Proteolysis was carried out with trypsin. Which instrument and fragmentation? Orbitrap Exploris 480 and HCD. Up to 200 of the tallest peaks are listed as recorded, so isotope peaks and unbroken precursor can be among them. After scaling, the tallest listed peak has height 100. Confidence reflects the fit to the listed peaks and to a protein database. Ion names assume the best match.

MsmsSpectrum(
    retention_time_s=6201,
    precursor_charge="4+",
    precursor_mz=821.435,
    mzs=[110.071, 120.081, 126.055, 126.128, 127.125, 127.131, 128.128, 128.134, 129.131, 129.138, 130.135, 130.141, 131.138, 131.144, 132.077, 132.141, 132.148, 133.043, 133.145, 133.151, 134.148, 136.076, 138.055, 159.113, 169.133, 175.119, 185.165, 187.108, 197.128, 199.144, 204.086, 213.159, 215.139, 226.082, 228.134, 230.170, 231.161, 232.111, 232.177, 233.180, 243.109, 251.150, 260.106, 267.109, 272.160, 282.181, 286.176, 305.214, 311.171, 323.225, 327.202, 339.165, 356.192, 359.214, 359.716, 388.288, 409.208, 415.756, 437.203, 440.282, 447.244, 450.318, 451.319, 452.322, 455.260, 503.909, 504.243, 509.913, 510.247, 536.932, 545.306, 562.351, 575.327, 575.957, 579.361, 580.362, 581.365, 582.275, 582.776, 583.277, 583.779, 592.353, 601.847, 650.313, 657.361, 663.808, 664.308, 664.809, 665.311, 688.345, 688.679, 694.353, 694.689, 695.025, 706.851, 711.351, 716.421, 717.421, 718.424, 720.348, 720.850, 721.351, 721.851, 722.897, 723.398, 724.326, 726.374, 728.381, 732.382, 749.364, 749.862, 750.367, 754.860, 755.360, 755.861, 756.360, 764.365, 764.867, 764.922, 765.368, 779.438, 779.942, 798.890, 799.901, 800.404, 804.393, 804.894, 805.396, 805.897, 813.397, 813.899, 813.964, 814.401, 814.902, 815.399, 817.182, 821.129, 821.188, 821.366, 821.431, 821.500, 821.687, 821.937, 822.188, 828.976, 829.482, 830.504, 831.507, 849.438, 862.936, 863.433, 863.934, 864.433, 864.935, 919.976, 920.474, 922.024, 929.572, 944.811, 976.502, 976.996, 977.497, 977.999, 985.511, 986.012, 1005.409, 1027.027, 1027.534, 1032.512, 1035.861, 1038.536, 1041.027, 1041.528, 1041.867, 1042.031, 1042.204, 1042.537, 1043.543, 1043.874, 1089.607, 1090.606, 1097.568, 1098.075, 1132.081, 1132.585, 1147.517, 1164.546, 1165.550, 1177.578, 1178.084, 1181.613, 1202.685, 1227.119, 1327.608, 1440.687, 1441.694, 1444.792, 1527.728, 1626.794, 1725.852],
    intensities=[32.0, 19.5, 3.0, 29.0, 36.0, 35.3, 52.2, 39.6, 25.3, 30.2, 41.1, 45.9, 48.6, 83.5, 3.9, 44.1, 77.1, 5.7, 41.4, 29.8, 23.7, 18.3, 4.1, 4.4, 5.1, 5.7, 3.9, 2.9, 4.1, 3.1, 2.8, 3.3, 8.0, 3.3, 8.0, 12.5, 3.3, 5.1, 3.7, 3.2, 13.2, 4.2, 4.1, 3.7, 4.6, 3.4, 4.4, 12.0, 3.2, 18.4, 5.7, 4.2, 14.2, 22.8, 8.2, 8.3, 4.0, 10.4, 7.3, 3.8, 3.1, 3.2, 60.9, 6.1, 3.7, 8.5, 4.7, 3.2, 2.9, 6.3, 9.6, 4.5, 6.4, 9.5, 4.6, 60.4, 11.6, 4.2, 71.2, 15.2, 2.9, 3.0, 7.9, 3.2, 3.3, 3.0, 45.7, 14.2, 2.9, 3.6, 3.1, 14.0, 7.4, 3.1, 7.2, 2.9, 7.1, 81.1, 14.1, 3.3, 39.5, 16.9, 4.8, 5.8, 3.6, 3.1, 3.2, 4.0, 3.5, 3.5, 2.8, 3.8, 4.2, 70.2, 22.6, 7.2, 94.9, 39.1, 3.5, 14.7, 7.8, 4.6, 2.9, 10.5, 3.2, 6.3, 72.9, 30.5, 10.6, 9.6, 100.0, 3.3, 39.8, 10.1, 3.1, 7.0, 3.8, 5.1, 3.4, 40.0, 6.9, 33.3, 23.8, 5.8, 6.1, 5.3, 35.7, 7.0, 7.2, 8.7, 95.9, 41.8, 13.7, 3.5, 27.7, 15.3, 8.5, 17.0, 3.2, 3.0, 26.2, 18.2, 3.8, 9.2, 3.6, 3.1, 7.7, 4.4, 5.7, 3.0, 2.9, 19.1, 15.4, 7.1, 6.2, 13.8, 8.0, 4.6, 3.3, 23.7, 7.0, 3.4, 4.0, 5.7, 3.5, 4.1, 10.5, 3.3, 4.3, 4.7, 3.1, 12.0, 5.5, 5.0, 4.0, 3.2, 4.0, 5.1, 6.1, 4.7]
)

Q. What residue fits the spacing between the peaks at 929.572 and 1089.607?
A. That is a gap of 160.035, so it matches cysteine (C) with carbamidomethylation (residue mass 160.031).

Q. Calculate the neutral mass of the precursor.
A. In daltons, 3281.711, from (m/z − 1.00728) × 4.

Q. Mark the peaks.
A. 110.07: immonium H, 126.13: tag reporter, 127.13: tag reporter, 127.13: tag reporter, 128.13: tag reporter, 128.13: tag reporter, 129.13: tag reporter, 129.14: tag reporter, 130.14: tag reporter, 130.14: tag reporter, 131.14: tag reporter, 131.14: tag reporter, 132.14: tag reporter, 132.15: tag reporter, 133.04: immonium C(cam), 133.15: tag reporter, 133.15: tag reporter, 134.15: tag reporter, 136.08: immonium Y, 159.11: int(SV-CO), 185.17: int(VL-CO), 187.11: int(SV), 199.14: int(VV), 213.16: int(VL), 228.13: int(LN), 231.16: b1(2+), 232.11: int(C(+57.02)V-CO), 243.11: int(NQ), 251.15: int(LH), 260.11: int(C(+57.02)V), 267.11: int(HE), 286.18: int(SVV), 305.21: tag ion, 327.20: int(VLN), 356.19: int(LNQ), 359.21: y3(2+), 359.72: y3(2+) isotope, 415.76: y4(2+), 451.32: y1, 452.32: y1 isotope, 455.26: int(VLNQ), 510.25: int(C(+57.02)VLH), 545.31: y6(2+), 562.35: y2-H2O, 575.33: b2-NH3, 580.36: y2, 581.37: y2 isotope, 582.78: b7(2+), 583.28: b7(2+) isotope, 583.78: b7(2+) 2nd isotope, 592.35: b2, 601.85: y7(2+), 657.36: y8-NH3(2+), 664.31: b8(2+), 664.81: b8(2+) isotope, 665.31: b8(2+) 2nd isotope, 717.42: y3, 718.42: y3 isotope, 720.85: b9(2+), 721.35: b9(2+) isotope, 721.85: b9(2+) 2nd isotope, 722.90: y9(2+), 723.40: y9(2+) isotope, 755.36: b10-H2O(2+), 755.86: b10-H2O(2+) isotope, 756.36: b10-H2O(2+) 2nd isotope, 764.37: b10(2+), 764.87: b10(2+) isotope, 765.37: b10(2+) 2nd isotope, 779.44: y10(2+), 779.94: y10(2+) isotope, 804.89: b11-H2O(2+), 805.40: b11-H2O(2+) isotope, 805.90: b11-H2O(2+) 2nd isotope, 813.90: b11(2+), 814.40: b11(2+) isotope, 814.90: b11(2+) 2nd isotope, 815.40: b11(2+) 3rd isotope, 817.18: precursor-NH3(4+), 821.43: precursor(4+), 821.69: precursor(4+) isotope, 821.94: precursor(4+) 2nd isotope, 822.19: precursor(4+) 3rd isotope, 828.98: y11(2+), 829.48: y11(2+) isotope, 830.50: y4, 831.51: y4 isotope, 849.44: b4, 863.43: b12(2+), 863.93: b12(2+) isotope, 864.43: b12(2+) 2nd isotope, 864.94: b12(2+) 3rd isotope, 919.98: b13(2+), 920.47: b13(2+) isotope, 922.02: y13(2+), 929.57: y5, 944.81: b21(3+), 977.00: b14(2+), 977.50: b14(2+) isotope, 978.00: b14(2+) 2nd isotope, 1032.51: b15-NH3(2+), 1041.03: b15(2+), 1041.53: b15(2+) isotope, 1042.03: b15(2+) 2nd isotope, 1042.54: b15(2+) 3rd isotope, 1089.61: y6, 1090.61: y6 isotope, 1097.57: b16(2+), 1098.08: b16(2+) isotope, 1147.52: b7-NH3, 1164.55: b7, 1165.55: b7 isotope, 1177.58: b17(2+), 1178.08: b17(2+) isotope, 1202.69: y7, 1227.12: b18(2+), 1327.61: b8, 1440.69: b9, 1441.69: b9 isotope, 1444.79: y9, 1527.73: b10, 1626.79: b11, 1725.85: b12

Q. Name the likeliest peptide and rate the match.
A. (+304.21)-RMPC(+57.02)AEDYLSVVLNQLC(+57.02)VLHEK(+304.21)
Certainty: 99%

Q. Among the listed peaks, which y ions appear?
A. y1, y2, y3, y4, y5, y6, y7, y9, y10, y11 and y13.

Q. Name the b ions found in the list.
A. b1, b2, b4, b7, b8, b9, b10, b11, b12, b13, b14, b15, b16, b17, b18 and b21.